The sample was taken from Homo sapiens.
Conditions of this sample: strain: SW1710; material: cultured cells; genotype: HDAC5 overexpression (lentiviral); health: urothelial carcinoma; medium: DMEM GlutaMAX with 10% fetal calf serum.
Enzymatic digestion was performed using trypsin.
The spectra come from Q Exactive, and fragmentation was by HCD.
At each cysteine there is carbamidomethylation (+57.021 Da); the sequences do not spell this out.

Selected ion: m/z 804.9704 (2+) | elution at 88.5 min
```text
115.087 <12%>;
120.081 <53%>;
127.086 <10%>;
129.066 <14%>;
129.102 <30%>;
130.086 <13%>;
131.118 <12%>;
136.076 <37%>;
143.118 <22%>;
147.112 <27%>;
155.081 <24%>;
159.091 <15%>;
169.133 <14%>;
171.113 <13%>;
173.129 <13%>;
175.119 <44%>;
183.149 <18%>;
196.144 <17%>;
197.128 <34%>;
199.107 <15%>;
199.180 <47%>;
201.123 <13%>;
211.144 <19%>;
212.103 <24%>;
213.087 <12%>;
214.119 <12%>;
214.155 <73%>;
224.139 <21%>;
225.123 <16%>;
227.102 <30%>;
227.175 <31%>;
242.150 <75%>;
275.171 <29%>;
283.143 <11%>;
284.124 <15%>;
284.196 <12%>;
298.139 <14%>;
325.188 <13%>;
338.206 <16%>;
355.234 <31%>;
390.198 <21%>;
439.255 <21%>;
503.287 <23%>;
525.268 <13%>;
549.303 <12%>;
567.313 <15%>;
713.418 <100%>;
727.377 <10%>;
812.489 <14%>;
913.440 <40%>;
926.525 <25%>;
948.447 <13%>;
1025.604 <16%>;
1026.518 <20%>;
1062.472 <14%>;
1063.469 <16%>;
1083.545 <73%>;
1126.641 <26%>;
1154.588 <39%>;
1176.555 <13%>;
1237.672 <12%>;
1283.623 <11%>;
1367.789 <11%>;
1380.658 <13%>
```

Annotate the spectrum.
147.112 y1 +K, 275.171 y3 +GA, 390.198 y4 +D, 503.287 y5 +I, 713.418 y7 +PI, 812.489 y8 +V, 926.525 y9 +N, 1025.604 y10 +V, 1126.641 y11 +T, 1367.789 y13 +LQ, 242.150 b2 +QL, 355.234 b3 +L, 129.102 y1-18, 130.086 y1-17, 201.123 y2-17, 1237.672 y12-17, 224.139 b2-18, 225.123 b2-17, 338.206 b3-17, 567.313 b5-17, 214.155 a2, 439.255 int PIID

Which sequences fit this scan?
QLLQTVNVPIIDGAK (0.99)
Apparently also in the isolation window: LGGPEAGLGEYLFER (2+, m/z 804.41): 171.113 b2, 175.119 y1, 325.188 b4, 525.268 b6, 727.377 y5, 913.440 y7, 1026.518 y8, 1083.545 y9, 1154.588 y10, 1283.623 y11